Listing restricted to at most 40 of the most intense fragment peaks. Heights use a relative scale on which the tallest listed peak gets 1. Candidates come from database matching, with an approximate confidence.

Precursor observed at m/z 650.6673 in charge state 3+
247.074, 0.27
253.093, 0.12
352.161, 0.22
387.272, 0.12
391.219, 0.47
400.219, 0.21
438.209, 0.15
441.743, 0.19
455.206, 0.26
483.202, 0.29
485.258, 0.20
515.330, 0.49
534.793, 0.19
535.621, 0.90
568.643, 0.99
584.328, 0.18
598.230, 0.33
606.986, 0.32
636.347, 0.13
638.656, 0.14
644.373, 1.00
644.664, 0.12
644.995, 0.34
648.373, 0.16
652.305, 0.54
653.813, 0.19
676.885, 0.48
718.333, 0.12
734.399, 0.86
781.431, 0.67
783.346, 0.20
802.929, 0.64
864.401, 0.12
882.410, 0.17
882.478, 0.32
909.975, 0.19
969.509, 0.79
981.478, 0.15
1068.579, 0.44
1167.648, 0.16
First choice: MDVHDGKVVSTHEQVLR, firm, 99%
Molecular formula: C82H136N26O27S; Error: +0.6 ppm; Intensity explained: 94%; Backbone bonds with an ion: 14 of 16; Protein: Keratin, type I cytoskeletal 14 (KRT14, P02533); Residues: 453-469; Measured neutral mass: 1948.980 Da; Residues whose order the peaks leave open: V15-R17
Fragment matches: y3 = 387.272 | y4 = 515.330 | y5 = 644.373 | y6 = 781.431 | y6 2+ = 391.219 | y7 = 882.478 | y7 2+ = 441.743 | y8 = 969.509 | y8 2+ = 485.258 | y9 = 1068.579 | y9 2+ = 534.793 | y10 = 1167.648 | y10 2+ = 584.328 | y11 2+ = 648.373 | y12 2+ = 676.885 | y13 2+ = 734.399 | y14 2+ = 802.929 | y14 3+ = 535.621 | y15 3+ = 568.643 | y16 2+ = 909.975 | y16 3+ = 606.986 | b2 = 247.074 | b4 = 483.202 | b5 = 598.230 | b7 = 783.346 | b8 = 882.410 | b9 = 981.478 | b12 2+ = 653.813 | b13 2+ = 718.333 | b8-H2O = 864.401 | a4 = 455.206 | precursor-H2O 3+ = 644.664 | precursor-NH3 3+ = 644.995 | int HD = 253.093 | int DVH = 352.161 | int DGKV = 400.219 | int HDGK = 438.209

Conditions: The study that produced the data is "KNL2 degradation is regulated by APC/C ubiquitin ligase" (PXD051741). Species: Arabidopsis thaliana. Sample conditions: extract: IgG bead affinity purification, in-gel tryptic digest. The protein sample was treated with trypsin for digestion. Acquisition was done on maXis.